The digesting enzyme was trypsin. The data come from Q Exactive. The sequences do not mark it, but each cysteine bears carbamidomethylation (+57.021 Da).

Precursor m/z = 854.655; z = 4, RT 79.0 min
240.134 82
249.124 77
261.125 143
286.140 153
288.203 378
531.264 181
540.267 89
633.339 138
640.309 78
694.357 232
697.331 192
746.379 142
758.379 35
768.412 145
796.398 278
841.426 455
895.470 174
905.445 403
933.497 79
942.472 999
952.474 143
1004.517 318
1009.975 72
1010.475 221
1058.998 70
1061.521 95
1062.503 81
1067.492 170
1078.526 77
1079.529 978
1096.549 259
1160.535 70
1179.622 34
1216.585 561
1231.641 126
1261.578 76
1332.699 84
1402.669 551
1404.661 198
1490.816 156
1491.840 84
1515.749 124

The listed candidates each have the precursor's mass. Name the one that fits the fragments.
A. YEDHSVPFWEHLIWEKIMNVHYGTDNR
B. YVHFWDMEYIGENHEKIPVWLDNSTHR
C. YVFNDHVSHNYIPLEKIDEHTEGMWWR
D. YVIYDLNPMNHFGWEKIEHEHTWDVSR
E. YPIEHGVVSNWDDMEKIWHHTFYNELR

Answer: E
How many b and y ions match? 0 for A, 0 for B, 0 for C, 0 for D and 20 for E.

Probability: 99%
Fragment assignments:
* 249.12 = internal TF
* 261.13 = b2
* 288.20 = y2
* 531.26 = y8-H2O²⁺
* 540.27 = y8²⁺
* 633.34 = internal PIEHGV
* 640.31 = b5
* 694.36 = y5
* 697.33 = b6
* 758.38 = y11²⁺
* 796.40 = b7
* 841.43 = y6
* 895.47 = b8
* 942.47 = y7
* 952.47 = y14²⁺
* 1009.98 = y15²⁺
* 1061.52 = y8-H2O
* 1062.50 = y8-NH3
* 1067.49 = y16²⁺
* 1078.53 = b10-H2O
* 1079.53 = y8
* 1096.55 = b10
* 1160.54 = y17²⁺
* 1216.59 = y9
* 1402.67 = y10
* 1515.75 = y11